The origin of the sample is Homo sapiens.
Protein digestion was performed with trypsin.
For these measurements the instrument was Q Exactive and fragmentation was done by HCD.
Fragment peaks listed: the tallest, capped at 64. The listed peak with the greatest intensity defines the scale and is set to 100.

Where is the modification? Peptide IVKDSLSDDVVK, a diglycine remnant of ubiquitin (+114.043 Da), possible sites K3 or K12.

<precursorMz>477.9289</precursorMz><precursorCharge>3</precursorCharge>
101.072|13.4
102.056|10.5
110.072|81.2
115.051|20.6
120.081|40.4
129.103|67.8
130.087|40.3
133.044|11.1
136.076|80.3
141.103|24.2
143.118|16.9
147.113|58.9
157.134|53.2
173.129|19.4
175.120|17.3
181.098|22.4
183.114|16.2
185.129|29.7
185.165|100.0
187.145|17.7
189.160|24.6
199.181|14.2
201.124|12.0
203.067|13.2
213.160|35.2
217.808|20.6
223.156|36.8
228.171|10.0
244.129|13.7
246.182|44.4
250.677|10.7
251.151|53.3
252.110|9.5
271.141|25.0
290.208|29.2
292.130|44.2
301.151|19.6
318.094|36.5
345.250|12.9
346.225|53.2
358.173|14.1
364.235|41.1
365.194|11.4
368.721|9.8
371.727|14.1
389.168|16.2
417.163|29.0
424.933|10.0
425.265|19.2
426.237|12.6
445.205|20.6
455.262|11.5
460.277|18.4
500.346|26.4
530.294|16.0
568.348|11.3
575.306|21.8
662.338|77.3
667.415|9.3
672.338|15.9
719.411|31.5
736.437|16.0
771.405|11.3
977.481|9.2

Localization to K3 is in line with y1 at 147.113, y2 at 246.182 and y6 at 662.338; localization to K12 is not. Assigned site K3: IVK(gg)DSLSDDVVK.

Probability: 0.99
Fragment assignments:
129.103 y1-18
130.087 y1-17
147.113 y1
173.129 y3^2
185.165 a2
213.160 b2
228.171 y2-18
246.182 y2
318.094 SDD internal
345.250 y3
417.163 SDDV internal
445.205 K(gg)DS internal
460.277 y4
575.306 y5
662.338 y6
977.481 y9